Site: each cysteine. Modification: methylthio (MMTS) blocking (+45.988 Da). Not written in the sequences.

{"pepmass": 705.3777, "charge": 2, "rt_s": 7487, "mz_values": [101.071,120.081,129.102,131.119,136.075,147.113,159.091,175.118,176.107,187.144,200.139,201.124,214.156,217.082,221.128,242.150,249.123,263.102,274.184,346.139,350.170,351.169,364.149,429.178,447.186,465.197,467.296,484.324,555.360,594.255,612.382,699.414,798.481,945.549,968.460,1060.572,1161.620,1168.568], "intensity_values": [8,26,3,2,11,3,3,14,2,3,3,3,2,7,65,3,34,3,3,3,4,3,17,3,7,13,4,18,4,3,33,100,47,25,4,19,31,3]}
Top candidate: TFTDFVSGAPIVR
Certainty: confident, 99%
Could also be: n/a
PTMs: none
Error: +4.1 ppm
Explained intensity: 89%
Bond coverage: 10 of 12
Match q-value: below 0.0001
Measured neutral mass: 1408.741 Da
Stretches of unproven order: T1-F2, P10-I11
Peak assignments: imm F = 120.08, y1 = 175.12, int TD = 217.08, a2 = 221.13, b2 = 249.12, int DF = 263.10, y2 = 274.18, int FTD-H2O = 346.14, b3 = 350.17, int FTD = 364.15, b4-H2O = 447.19, b4 = 465.20, y4-NH3 = 467.30, y4 = 484.32, y5 = 555.36, b5-H2O = 594.26, y6 = 612.38, y7 = 699.41, y8 = 798.48, y9 = 945.55, y10 = 1060.57, y11 = 1161.62

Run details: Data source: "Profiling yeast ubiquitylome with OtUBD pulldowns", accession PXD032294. organism=Saccharomyces cerevisiae. Experimental condition: material: whole cell lysate, affinity pulldown eluate; medium: YPD; time: mid-exponential phase. Digestion enzyme: trypsin. Analysis was carried out on Q Exactive.